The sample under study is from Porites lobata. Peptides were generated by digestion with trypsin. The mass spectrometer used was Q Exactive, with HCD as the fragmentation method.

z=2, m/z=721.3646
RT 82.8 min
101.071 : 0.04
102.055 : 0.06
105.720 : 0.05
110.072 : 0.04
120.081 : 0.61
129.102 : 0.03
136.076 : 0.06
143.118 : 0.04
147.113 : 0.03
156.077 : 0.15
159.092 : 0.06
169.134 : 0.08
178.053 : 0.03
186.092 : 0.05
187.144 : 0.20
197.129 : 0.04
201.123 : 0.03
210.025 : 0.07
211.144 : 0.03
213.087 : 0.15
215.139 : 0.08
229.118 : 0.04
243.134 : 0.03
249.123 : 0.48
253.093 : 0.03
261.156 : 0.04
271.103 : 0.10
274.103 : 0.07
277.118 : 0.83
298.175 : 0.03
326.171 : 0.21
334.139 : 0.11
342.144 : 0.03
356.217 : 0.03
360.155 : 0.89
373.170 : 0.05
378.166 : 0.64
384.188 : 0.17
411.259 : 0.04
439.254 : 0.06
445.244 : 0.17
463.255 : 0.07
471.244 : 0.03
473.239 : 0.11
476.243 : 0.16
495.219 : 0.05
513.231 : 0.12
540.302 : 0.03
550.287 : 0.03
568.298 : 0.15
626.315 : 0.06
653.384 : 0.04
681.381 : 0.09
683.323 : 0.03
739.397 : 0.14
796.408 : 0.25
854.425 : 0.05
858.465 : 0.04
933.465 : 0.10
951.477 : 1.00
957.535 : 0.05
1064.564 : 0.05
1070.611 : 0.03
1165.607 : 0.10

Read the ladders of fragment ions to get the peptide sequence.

In neutral form, the 2+ precursor at m/z 721.3646 has a mass of 1440.715 Da.

y ions read from the C-terminal end; the starting point is water plus a proton (19.018):
y1 156.077: +137.059 = H
y2 271.103: +115.026 = D
y3 384.188: +113.085 = L/I
y4 513.231: +129.043 = E
y5 626.315: +113.084 = L/I
y6 739.397: +113.082 = L/I
y7 854.425: +115.028 = D
y8 951.477: +97.052 = P
y9 1064.564: +113.087 = L/I
y10 1165.607: +101.043 = T
Gap between the last y ion and the whole peptide (MH+): 276.11 = a gap consistent with E + F

b ions: N-terminus first, starting mass one proton (1.007):
b2 277.118: +276.111 = a gap consistent with E + F
b3 378.166: +101.048 = T

The steps fix [gap 276.111]TLPDLLELDH, where a mass stands for residues that they leave open. I and L are not distinguished.

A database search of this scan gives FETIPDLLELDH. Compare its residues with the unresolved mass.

- FE: calculated 276.111, observed 276.111
Peptide mass: 1440.714 Da (calculated).

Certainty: 99%
Peak labels:
102.055  immonium E
110.072  immonium H
120.081  immonium F
156.077  y1
187.144  int TI-28
197.129  int TI-18
201.123  int DL-28
211.144  int IP
213.087  int PD
215.139  int TI
229.118  int DL
243.134  int LE
249.123  a2
253.093  y2-18
271.103  y2
277.118  b2
326.171  int IPD
356.217  int LLE
360.155  b3-18
378.166  b3
384.188  y3
439.254  int IPDL
471.244  int DLLE
473.239  b4-18
476.243  y8^2+
495.219  y4-18
513.231  y4
568.298  int PDLLE
626.315  y5
681.381  int PDLLEL
739.397  y6
854.425  y7
933.465  y8-18
951.477  y8
1064.564  y9
1165.607  y10